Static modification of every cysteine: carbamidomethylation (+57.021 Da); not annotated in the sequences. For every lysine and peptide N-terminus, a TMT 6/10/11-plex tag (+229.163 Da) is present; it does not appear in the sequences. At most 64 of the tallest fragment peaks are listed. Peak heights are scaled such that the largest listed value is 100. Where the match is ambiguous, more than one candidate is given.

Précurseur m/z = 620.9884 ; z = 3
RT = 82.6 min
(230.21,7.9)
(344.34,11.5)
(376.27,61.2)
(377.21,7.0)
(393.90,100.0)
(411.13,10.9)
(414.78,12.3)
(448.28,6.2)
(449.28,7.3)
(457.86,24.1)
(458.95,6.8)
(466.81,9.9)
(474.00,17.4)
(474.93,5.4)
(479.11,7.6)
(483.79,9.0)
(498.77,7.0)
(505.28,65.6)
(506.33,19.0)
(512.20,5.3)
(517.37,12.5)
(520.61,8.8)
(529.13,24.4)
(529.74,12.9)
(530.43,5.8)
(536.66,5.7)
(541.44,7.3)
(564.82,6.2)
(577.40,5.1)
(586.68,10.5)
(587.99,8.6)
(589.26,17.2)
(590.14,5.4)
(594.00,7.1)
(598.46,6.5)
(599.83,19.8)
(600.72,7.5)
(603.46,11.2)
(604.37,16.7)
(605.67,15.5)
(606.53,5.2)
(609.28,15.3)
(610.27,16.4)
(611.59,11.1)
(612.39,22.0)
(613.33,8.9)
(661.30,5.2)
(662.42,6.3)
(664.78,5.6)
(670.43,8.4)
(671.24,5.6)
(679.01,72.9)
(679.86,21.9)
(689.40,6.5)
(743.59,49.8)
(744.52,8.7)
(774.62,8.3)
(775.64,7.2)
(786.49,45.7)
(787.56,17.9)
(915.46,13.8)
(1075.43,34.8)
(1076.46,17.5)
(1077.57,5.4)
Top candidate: NPASNDSCPALEK
Posterior probability: 99%
Not ruled out: none
Intensity explained: 57%; Bond coverage: 8 of 12; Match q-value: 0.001; Protein match: Junctophilin-1 (JPH1, Q9HDC5); Protein positions: 619-631; Order not shown by the fragments: P2-A3, S4-D6, A10-L11
Fragment annotation: {"344.34": "b1", "376.27": "y1", "377.21": "y1 13C", "393.90": "y5++", "414.78": "b6++", "449.28": "b7-H2O++", "474.00": "y6++", "505.28": "y2", "506.33": "y2 13C", "512.20": "b3", "517.37": "y7++", "586.68": "b9++", "679.01": "b11++", "689.40": "y4", "743.59": "b12++", "786.49": "y5", "787.56": "y5 13C", "915.46": "b7", "1075.43": "b8", "1076.46": "b8 13C"}

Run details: Taxonomy: Homo sapiens. enzyme=trypsin. The peptide ions were fragmented by CID; the mass spectrometer was Orbitrap Fusion. Fragment tolerance: 0.5 m/z.